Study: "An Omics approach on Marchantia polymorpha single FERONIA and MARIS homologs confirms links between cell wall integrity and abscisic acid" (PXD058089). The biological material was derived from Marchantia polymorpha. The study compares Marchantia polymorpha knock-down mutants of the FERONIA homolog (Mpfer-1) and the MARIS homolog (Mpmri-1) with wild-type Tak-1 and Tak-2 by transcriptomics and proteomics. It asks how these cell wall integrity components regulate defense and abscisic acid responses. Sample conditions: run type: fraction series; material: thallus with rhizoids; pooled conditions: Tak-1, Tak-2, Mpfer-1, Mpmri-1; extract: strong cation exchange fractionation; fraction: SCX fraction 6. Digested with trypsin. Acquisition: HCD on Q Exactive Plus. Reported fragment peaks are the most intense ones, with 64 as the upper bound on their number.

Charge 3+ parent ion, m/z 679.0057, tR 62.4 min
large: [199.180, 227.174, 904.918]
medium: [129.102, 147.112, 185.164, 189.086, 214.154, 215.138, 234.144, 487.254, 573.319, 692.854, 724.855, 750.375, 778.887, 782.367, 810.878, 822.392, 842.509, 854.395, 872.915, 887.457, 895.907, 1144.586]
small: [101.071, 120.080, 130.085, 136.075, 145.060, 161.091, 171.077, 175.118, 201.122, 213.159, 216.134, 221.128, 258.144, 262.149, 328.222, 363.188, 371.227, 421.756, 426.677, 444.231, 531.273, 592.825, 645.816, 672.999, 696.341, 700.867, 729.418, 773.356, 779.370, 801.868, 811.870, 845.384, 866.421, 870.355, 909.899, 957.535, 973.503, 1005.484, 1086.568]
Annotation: 147.112 -> y1, 234.144 -> y2, 363.188 -> y3, 573.319 -> y5, 729.418 -> y6, 842.509 -> y7, 421.756 -> y7^2, 957.535 -> y8, 1086.568 -> y9, 645.816 -> y11^2, 696.341 -> y12^2, 724.855 -> y13^2, 782.367 -> y14^2, 810.878 -> y15^2, 854.395 -> y16^2, 904.918 -> y17^2, 227.174 -> b2, 328.222 -> b3, 129.102 -> y1-H2O, 130.085 -> y1-NH3, 216.134 -> y2-H2O, 692.854 -> y13-CH4SO^2, 773.356 -> y14-H2O^2, 801.868 -> y15-H2O^2, 822.392 -> y16-CH4SO^2, 845.384 -> y16-H2O^2, 872.915 -> y17-CH4SO^2, 895.907 -> y17-H2O^2, 199.180 -> a2, 672.999 -> precursor-H2O^3, 145.060 -> internal-SG, 161.091 -> internal-TS-CO, 171.077 -> internal-TS-H2O, 189.086 -> internal-TS, 215.138 -> internal-LT
Proposed peptides: {"LLTSGN[Deamidated]GTGM[Oxidation]EDIRPLESK": "near certain, 99%"}
Elemental formula: C84H143N23O33S
Calculated monoisotopic mass: 2033.9939 Da
Precursor error: +0.7 ppm
Explained intensity: 72%
Bond coverage: 15 of 18
Neutral mass: 2033.995 Da
Order not fixed by the main ion series: G9-M10, P15-L16